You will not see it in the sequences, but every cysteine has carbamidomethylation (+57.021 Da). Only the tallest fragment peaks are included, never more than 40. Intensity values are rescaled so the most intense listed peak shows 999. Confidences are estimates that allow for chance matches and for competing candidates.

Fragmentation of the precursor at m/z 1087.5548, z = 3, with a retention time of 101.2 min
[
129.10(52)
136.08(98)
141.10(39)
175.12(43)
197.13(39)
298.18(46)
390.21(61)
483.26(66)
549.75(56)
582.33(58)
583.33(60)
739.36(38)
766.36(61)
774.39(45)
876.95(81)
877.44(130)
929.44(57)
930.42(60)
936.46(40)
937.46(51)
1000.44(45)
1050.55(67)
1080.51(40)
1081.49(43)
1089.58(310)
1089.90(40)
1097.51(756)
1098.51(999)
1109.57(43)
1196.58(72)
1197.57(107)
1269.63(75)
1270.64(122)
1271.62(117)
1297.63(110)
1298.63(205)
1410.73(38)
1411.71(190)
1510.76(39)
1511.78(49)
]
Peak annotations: 175.12 = y_1+ +R, 390.21 = y_3+ +SQ, 766.36 = y_6+ +FND, 1097.51 = y_9+ +PAY, 1196.58 = y_10+ +V, 1297.63 = y_11+ +T, 936.46 = b_8+, 1269.63 = b_11+ +LGY, 298.18 = internal PVT, 483.26 = internal PVTNA, 582.33 = internal PVTNAV, 136.08 = immonium Y, 1098.51 = y_9+ isotope
Top hit: MKEIAEAYLGYPVTNAVITVPAYFNDSQR
ID confidence: good
Close rivals: none found
Mods: none
Chemical formula: C148H226N36O45S
Monoisotopic mass: 3259.6224 Da
Share of listed intensity explained: 53%
Backbone bonds with an ion: 8 of 28
Species: Homo sapiens
Measured neutral mass: 3259.643 Da
Order not fixed by the main ion series: M1-Y8, L9-Y11, P12-I18, P21-Y23, F24-D26, S27-Q28

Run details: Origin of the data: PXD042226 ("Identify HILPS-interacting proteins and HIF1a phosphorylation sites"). This one is from Homo sapiens. Sample conditions: material: RNA pull-down eluate; treatment: bait: biotinylated sense HILPS RNA. Protein cleavage by trypsin. Peptides were fragmented with HCD and the spectra were recorded on Q Exactive.